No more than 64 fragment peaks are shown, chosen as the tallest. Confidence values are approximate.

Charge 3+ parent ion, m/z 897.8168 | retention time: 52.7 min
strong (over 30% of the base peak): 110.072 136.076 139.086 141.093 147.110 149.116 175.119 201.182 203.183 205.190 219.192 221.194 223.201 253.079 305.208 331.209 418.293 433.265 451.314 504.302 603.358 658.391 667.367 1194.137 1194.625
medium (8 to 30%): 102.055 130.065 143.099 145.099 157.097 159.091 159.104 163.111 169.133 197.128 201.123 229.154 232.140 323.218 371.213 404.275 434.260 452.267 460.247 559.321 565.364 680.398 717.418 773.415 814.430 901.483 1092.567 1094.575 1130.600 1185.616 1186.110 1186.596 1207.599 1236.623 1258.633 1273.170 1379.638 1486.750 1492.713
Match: [iTRAQ8plex]-QAYFSLEDLDK[iTRAQ8plex]DVVEVGR
Confidence: 0.99
Modifications: an iTRAQ 8-plex tag on the N-terminus and an iTRAQ 8-plex tag on K11 | Formula: C106[13C]14H191N29[15N]2O38 | Theoretical neutral mass: 2690.4377 Da | Precursor mass error: -3.4 ppm | Backbone bonds with an ion: 14 of 17 | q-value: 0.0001 | Source protein: Uncharacterized protein (C7M84_002114, A0A3R7PWD6) | Position in protein: 511-528 | Cleavage: one end was not made by the enzyme
Labelled peaks: {"102.055": "immonium E", "136.076": "immonium Y", "175.119": "y1", "232.140": "y2", "331.209": "y3", "433.265": "b1", "460.247": "y4", "504.302": "b2", "559.321": "y5", "603.358": "y8 2+", "658.391": "y6", "667.367": "b3", "717.418": "y10 2+", "773.415": "y7", "814.430": "b4", "901.483": "b5", "1094.575": "y16 2+", "1258.633": "b8", "1486.750": "b10"}

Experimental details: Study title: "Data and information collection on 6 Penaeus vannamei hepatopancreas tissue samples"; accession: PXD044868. Sample: Penaeus vannamei. The sample: material: hepatopancreas; treatment: white spot syndrome virus infection; time: 12 h post infection. enzyme=trypsin. Instrument: Q Exactive HF.